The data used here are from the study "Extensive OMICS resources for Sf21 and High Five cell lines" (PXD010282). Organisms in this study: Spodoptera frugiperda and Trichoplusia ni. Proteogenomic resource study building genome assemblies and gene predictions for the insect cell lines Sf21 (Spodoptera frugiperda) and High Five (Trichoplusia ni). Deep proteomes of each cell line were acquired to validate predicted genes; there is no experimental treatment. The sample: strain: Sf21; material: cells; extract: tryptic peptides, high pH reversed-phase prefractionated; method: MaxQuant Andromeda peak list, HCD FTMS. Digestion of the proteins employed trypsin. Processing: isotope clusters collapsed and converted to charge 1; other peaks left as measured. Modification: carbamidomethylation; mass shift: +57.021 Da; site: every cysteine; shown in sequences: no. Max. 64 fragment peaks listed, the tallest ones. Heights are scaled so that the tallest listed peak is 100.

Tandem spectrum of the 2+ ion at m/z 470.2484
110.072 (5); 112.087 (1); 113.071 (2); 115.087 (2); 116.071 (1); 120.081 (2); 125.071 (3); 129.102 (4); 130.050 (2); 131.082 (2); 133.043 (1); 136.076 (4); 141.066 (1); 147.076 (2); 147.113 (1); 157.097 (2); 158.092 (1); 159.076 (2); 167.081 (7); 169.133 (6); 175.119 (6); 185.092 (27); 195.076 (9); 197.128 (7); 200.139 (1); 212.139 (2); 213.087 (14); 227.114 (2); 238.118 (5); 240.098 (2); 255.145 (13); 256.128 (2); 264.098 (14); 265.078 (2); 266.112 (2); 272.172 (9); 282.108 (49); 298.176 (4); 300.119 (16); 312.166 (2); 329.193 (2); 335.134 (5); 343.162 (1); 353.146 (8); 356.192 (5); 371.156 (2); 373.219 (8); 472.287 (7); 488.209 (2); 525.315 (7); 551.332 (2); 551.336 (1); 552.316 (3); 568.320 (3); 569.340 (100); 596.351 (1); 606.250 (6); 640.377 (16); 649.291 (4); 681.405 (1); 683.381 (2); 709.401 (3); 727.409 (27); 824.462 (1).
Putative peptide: DPSAPVTPR
ID confidence: 0.99
PTMs: none; Formula: C40H66N12O14; Backbone bonds with an ion: 8 of 8; Precursor neutral mass: 938.482 Da
Fragment matches: 175.119 [y1+], 272.172 [y2+], 373.219 [y3+], 472.287 [y4+], 569.340 [y5+], 640.377 [y6+], 727.409 [y7+], 824.462 [y8+], 213.087 [b2+], 300.119 [b3+], 371.156 [b4+], 158.092 [y1-NH3+], 255.145 [y2-NH3+], 356.192 [y3-NH3+], 551.332 [y5-H2O+], 552.316 [y5-NH3+], 709.401 [y7-H2O+], 195.076 [b2-H2O+], 282.108 [b3-H2O+], 353.146 [b4-H2O+], 185.092 [a2+], 343.162 [a4+], 131.082 [internal SA-CO], 141.066 [internal SA-H2O], 159.076 [internal SA], 169.133 [internal PV-CO], 197.128 [internal PV], 238.118 [internal PSA-H2O], 256.128 [internal PSA], 298.176 [internal PVT], 112.087 [Imm-R-NH3]